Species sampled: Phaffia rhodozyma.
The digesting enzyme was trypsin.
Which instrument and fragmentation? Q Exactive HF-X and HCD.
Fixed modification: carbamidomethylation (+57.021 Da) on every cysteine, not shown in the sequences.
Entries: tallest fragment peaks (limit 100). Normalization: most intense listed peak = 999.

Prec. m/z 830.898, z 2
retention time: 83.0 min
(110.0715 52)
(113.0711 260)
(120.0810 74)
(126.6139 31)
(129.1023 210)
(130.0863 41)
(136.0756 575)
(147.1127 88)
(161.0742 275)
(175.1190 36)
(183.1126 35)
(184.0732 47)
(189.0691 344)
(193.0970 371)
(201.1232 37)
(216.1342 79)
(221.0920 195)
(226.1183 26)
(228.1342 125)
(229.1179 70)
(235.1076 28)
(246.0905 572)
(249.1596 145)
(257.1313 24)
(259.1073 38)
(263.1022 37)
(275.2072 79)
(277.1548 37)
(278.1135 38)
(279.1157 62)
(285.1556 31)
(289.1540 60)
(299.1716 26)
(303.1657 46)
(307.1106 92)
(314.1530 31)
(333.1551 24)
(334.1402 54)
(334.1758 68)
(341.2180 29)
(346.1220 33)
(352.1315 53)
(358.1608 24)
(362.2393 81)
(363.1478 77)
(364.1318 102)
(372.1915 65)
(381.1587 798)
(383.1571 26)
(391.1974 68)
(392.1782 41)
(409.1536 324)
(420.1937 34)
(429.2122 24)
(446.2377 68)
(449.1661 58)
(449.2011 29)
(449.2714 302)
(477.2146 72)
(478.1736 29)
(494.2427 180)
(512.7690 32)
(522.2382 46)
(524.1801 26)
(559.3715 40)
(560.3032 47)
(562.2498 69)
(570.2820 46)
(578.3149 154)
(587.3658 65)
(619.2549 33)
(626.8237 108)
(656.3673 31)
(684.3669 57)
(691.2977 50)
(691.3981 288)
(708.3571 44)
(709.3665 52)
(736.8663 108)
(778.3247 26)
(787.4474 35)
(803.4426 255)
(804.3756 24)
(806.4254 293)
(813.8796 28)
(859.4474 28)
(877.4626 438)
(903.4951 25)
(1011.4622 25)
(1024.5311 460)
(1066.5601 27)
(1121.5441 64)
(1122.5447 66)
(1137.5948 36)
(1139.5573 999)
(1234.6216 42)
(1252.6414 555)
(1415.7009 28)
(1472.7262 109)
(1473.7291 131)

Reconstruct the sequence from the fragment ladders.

Precursor m/z = 830.898, charge = 2+, neutral mass = 1659.781 Da.

From a start of water plus a proton (19.018), the y ions read from the C-terminal end:
y1 147.1127: +128.0949 = K
y2 275.2072: +128.0945 = K
y3 362.2393: +87.0321 = S
y4 449.2714: +87.0321 = S
y5 578.3149: +129.0435 = E
y6 691.3981: +113.0832 = L/I
y7 806.4254: +115.0273 = D
y8 877.4626: +71.0372 = A
y9 1024.5311: +147.0685 = F
y10 1139.5573: +115.0262 = D
y11 1252.6414: +113.0841 = L/I
y12 1415.7009: +163.0595 = Y
y13 1472.7262: +57.0253 = G
Between the last y ion and the whole peptide (MH+): 188.06 = a gap consistent with G + M, or S + T

Here is the b series, read from the N-terminus and starting from a proton (1.007):
b2 189.0691: +188.0618 = a gap consistent with G + M, or S + T
b3 246.0905: +57.0214 = G
b4 409.1536: +163.0631 = Y
b5 522.2382: +113.0846 = L/I

These singly charged ions give only part of the sequence: [188.0618]GYLDFADLESSKK. Mass does not tell L from I, so L stands for either.

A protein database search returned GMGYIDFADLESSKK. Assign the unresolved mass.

188.0618 = GM (calculated 188.062)
Total: 1659.781 Da calculated, 1659.781 Da from the precursor.

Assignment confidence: secure, 99%
Interpreted peaks: immonium F (120.08), y1-H2O (129.10), y1-NH3 (130.09), immonium Y (136.08), y1 (147.11), a2 (161.07), b2 (189.07), internal-GY-CO (193.10), internal-ID-CO (201.12), internal-SK (216.13), internal-GY (221.09), internal-ID (229.12), internal-DF-CO (235.11), b3 (246.09), internal-YI-CO (249.16), internal-DF (263.10), y2 (275.21), internal-YI (277.15), internal-SSK-H2O (285.16), internal-SSK (303.17), internal-DFA (334.14), internal-GYI (334.18), internal-MGY (352.13), internal-DLE (358.16), y3 (362.24), a4 (381.16), internal-YID (392.18), b4 (409.15), internal-DFAD (449.17), internal-GYID (449.20), y4 (449.27), a5 (494.24), y9++ (512.77), b5 (522.24), y5-H2O (560.30), y10++ (570.28), y5 (578.31), b6-H2O (619.25), y11++ (626.82), y6 (691.40), y12++ (708.36), y13++ (736.87), y7 (806.43), y8-H2O (859.45), y8 (877.46), y9 (1024.53), y10-H2O (1121.54), y10-H2O isotope (1122.54), y10 (1139.56), y11-H2O (1234.62), y11 (1252.64), y12 (1415.70), y13 (1472.73), y13 isotope (1473.73)